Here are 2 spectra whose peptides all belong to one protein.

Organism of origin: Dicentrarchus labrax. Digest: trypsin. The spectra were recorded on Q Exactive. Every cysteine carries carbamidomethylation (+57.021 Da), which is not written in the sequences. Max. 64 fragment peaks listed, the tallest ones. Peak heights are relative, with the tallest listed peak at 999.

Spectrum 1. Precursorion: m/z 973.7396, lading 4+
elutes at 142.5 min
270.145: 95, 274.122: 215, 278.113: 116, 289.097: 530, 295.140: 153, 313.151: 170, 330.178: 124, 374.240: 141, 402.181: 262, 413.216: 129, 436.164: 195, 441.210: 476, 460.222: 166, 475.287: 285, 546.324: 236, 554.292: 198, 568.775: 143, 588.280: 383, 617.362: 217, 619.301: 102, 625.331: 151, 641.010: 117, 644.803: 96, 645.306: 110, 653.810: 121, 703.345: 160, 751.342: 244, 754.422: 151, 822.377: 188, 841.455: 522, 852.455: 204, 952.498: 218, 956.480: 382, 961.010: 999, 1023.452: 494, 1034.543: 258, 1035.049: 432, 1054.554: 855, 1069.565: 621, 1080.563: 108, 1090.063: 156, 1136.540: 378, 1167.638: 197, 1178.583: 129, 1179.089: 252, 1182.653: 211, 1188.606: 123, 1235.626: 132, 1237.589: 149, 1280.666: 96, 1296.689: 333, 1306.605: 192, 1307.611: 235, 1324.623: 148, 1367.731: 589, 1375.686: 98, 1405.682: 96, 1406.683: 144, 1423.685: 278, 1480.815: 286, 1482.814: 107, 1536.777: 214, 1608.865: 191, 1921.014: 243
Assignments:
* 274.122 = internal LC
* 289.097 = internal CQ
* 295.140 = internal PSQ-18
* 313.151 = internal PSQ
* 374.240 = y3
* 402.181 = internal LCQ
* 436.164 = internal CQF
* 441.210 = internal PSQQ
* 460.222 = b4
* 475.287 = y4
* 546.324 = y5
* 554.292 = internal PSQQI
* 568.775 = b10(2+)
* 588.280 = b5
* 617.362 = y6
* 619.301 = b11(2+)
* 625.331 = internal PSQQIA
* 641.010 = y18(3+)
* 653.810 = b12-18(2+)
* 703.345 = b13-18(2+)
* 751.342 = b6
* 754.422 = y7
* 822.377 = b7
* 841.455 = y8
* 952.498 = y18-17(2+)
* 956.480 = y9
* 961.010 = y18(2+)
* 1023.452 = b9
* 1034.543 = y19(2+)
* 1035.049 = y19(2+) isotope
* 1069.565 = y10
* 1090.063 = y20-17(2+)
* 1136.540 = b10
* 1178.583 = y21(2+)
* 1179.089 = y21(2+) isotope
* 1182.653 = y11
* 1237.589 = b11
* 1296.689 = y12
* 1306.605 = b12-18
* 1307.611 = b12-18 isotope
* 1324.623 = b12
* 1367.731 = y13
* 1405.682 = b13-18
* 1406.683 = b13-18 isotope
* 1423.685 = b13
* 1480.815 = y14
* 1536.777 = b14
* 1608.865 = y15
* 1921.014 = y18
Proposed peptide: KEMAQYASNITSVLCQFPSQQIANILDSHAATLNK
Reliability: 0.99
Other possibilities: none

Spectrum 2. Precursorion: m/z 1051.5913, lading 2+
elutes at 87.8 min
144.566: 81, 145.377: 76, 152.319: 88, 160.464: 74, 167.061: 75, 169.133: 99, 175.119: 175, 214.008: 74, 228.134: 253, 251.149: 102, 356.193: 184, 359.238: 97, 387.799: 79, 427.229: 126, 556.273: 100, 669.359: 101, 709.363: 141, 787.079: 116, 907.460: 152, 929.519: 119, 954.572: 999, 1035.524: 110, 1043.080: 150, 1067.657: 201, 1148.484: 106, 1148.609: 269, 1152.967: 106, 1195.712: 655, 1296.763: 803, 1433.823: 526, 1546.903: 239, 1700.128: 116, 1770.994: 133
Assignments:
* 175.119 = y1
* 228.134 = b2
* 251.149 = internal LH
* 356.193 = b3
* 359.238 = y3
* 427.229 = b4
* 556.273 = b5
* 669.359 = b6
* 907.460 = b8
* 929.519 = y18-17(2+)
* 954.572 = y9
* 1035.524 = b10
* 1043.080 = prec-17(2+)
* 1067.657 = y10
* 1148.609 = b11
* 1195.712 = y12
* 1296.763 = y13
* 1433.823 = y14
* 1546.903 = y15
Proposed peptide: VQQAELHTGALPSIQAVALR
Reliability: 0.99
Other possibilities: none

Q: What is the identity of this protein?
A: acetyl-CoA carboxylase (acaca, A0A8C4HG19).